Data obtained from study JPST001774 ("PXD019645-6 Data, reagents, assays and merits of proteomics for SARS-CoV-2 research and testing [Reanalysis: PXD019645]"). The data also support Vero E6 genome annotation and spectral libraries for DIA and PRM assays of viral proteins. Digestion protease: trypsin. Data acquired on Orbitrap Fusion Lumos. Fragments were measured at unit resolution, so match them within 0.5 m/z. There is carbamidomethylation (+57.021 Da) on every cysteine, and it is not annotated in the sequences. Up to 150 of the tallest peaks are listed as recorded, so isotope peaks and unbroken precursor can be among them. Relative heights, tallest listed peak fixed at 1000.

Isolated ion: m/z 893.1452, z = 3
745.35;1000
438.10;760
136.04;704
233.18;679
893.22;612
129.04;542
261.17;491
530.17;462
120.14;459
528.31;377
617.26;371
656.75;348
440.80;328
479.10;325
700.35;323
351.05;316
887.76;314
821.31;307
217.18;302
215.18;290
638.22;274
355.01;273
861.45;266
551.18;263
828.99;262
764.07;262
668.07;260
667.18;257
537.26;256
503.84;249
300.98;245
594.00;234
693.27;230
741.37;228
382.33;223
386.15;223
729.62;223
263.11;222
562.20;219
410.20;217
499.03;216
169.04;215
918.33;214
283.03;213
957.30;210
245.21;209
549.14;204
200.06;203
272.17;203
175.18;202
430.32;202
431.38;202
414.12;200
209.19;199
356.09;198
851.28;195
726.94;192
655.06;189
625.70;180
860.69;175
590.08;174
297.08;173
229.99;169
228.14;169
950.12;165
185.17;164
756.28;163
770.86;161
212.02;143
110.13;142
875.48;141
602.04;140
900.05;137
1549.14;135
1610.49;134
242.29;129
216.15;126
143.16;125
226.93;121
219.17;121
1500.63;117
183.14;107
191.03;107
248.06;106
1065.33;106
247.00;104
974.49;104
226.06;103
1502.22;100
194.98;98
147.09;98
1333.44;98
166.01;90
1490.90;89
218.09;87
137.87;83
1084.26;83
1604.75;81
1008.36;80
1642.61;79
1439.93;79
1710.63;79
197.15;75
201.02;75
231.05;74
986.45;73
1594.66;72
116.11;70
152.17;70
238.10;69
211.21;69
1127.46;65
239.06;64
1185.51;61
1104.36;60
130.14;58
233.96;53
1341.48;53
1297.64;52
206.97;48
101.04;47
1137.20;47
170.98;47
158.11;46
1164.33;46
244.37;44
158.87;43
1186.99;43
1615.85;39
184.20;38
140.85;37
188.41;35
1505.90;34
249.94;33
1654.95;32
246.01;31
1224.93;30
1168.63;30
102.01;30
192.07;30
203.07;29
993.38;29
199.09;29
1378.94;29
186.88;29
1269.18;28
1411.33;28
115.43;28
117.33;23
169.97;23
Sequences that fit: {"[Gln->pyro-Glu]-QYYLSKIEELQLIVNDKSQNLR": "very high"}
Modifications: cyclisation to pyroglutamate on the N-terminus; Formula: C120H193N31O38; Backbone bonds with an ion: 14 of 21; Neutral mass: 2676.414 Da
Interpreted peaks:
y1 +R 175.18
y4 +QNL 530.17
y5 +S 617.26
y6 +K 745.35
y8 +ND 974.49
y9 2+ +V 537.26
y10 2+ +I 594.00
y13 2+ +LQL 770.86
y15 2+ +EE 900.05
b3 +[Gln->pyro-Glu]-QYY 438.10
b4 +L 551.18
b5 +S 638.22
b8 +KIE 1008.36
b10 2+ +EL 625.70
b13 +QLI 1604.75
y1-NH3 158.11
y10-H2O 1168.63
b7-H2O 861.45
a2 247.00
a3 410.20
imm Y 136.04